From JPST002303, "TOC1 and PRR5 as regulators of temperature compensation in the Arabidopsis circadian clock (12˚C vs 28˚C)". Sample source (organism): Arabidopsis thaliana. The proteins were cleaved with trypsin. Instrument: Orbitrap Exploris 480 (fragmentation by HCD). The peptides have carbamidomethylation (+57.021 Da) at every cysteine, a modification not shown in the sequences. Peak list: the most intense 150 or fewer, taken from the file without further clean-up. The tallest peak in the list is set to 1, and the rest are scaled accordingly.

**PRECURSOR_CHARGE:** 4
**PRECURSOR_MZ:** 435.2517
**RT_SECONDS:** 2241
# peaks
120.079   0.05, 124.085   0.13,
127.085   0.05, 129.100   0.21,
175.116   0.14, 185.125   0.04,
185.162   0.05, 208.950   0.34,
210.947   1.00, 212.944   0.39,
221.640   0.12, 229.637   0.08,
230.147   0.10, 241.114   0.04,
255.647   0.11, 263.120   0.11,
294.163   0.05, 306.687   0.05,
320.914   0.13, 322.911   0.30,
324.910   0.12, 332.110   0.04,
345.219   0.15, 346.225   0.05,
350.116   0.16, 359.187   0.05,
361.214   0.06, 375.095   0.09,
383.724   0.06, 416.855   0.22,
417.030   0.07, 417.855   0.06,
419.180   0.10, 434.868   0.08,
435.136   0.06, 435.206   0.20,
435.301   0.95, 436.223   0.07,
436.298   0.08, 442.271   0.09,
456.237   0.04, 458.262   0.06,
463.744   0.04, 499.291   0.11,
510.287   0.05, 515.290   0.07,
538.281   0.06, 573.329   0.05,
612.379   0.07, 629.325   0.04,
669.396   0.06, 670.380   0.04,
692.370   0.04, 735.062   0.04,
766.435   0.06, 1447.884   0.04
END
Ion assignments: y1 at 175.116; y4^2 at 221.640; b2 at 230.147; y6^2 at 306.687; y3 at 345.219; y3 isotope at 346.225; b3 at 359.187; y4 at 442.271; b4 at 456.237; b8^2 at 463.744; y5 at 499.291; y6 at 612.379
Matches:
  TKEPKVENVTLGPAVR (0.99)
Mods: none; Elemental formula: C76H132N22O24; Matched intensity: 14%; Bond coverage: 9 of 15; Residues whose order the peaks leave open: T1-K2, K5-N8, V9-T10, A14-V15